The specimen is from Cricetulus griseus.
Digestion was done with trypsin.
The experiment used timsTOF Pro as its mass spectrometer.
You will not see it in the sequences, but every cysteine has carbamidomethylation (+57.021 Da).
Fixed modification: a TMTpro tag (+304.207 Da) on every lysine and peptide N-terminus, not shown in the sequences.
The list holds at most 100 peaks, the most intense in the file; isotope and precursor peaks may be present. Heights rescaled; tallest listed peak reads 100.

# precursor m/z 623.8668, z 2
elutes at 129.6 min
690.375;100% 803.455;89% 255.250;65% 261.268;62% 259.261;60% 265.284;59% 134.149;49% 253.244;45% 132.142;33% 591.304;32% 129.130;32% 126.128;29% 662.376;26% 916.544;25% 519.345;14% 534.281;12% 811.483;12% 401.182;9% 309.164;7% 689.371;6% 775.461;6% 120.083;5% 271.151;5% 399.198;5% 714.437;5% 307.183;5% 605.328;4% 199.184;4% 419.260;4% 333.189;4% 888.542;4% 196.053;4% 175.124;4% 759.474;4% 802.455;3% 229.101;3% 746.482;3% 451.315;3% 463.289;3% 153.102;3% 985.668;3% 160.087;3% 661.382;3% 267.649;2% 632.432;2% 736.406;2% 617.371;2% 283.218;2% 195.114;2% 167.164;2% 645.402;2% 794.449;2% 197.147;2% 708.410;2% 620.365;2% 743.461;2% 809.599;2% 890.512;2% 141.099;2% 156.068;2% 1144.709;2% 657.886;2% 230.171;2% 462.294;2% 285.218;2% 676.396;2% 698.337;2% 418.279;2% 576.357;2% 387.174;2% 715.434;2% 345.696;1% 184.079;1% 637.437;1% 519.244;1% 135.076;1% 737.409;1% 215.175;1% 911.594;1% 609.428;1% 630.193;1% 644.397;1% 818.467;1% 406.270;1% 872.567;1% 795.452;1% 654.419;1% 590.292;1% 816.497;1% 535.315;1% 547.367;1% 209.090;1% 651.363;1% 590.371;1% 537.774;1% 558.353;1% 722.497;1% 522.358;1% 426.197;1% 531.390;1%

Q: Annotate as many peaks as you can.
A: 126.128 reporter ion, 129.130 reporter ion, 132.142 reporter ion, 134.149 reporter ion, 419.260 b1, 534.281 b2, 591.304 b3, 662.376 a4, 690.375 b4, 775.461 a5, 803.455 b5, 888.542 a6, 916.544 b6

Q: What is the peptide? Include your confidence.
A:
1. NDGVLLLQA, probability 0.85
2. none of these, probability 0.15